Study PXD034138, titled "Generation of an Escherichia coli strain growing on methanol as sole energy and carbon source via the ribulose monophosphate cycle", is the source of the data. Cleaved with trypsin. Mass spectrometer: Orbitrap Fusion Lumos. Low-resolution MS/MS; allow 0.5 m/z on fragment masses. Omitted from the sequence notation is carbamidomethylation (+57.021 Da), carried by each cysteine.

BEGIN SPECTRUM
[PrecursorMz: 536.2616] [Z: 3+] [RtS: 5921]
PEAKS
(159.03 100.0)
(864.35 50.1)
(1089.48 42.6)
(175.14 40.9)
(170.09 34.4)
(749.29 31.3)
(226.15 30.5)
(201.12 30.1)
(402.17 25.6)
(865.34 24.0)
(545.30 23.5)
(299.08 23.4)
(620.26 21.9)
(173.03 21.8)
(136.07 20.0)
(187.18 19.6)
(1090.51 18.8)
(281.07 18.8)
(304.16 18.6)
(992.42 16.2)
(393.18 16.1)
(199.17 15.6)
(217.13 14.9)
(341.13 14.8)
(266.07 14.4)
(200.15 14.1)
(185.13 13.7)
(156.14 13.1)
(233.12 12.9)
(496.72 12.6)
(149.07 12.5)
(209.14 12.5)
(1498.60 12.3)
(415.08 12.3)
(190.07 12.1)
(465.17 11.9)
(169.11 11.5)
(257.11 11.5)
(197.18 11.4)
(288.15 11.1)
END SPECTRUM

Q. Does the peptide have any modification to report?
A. Negative.

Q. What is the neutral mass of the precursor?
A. 1605.763 Da; that is (m/z − 1.00728) times 3.

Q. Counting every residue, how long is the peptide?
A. Peptide length = 13 residues.

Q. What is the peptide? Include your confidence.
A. WSLMPKDESMNIR - 0.99

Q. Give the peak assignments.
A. 159.03 W immonium; 175.14 y1; 288.15 y2; 402.17 y3; 496.72 y8++; 545.30 y9++; 620.26 y5; 749.29 y6; 864.35 y7; 865.34 y7 M+1; 992.42 y8; 1089.48 y9; 1090.51 y9 M+1

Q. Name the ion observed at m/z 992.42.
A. m/z 992.42 represents y8, namely the last 8 residues (KDESMNIR), charge 1+.

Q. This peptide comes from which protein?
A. NADH-quinone oxidoreductase subunit F (nuoF, P31979), residues 73 to 85.

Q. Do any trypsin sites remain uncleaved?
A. The enzyme failed to cut after K6, giving a count of 1.